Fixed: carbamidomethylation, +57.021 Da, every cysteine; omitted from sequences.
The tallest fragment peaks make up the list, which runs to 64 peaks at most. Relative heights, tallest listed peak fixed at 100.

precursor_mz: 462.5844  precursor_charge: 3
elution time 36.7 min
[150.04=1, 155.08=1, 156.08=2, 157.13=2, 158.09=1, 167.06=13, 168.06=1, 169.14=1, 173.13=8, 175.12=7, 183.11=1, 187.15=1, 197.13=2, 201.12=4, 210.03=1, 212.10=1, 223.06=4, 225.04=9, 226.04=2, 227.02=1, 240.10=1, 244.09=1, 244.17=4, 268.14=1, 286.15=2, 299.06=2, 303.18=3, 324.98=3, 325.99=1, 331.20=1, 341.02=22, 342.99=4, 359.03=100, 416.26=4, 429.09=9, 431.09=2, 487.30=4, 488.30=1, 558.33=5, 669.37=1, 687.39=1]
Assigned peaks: y1 at 175.12; y2 at 303.18; y3 at 416.26; y4 at 487.30; y5 at 558.33; y6 at 687.39; y1-NH3 at 158.09; y2-NH3 at 286.15; y6-H2O at 669.37; b2-NH3 at 183.11
Plausible peptides:
1. AKQEELEAALQR (confidence 0.90)
Modifications: none | Formula: C58H100N18O21 | Bond coverage: 6 of 11 | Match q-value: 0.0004 | From protein: Keratin, type II cytoskeletal 7 (KRT7, P08729) | Residues: 352-363

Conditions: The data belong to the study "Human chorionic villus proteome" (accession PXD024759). Taxonomy: Homo sapiens. Sample details: material: chorionic villus. The peptides result from digestion with trypsin. Note that the instrument was Q Exactive.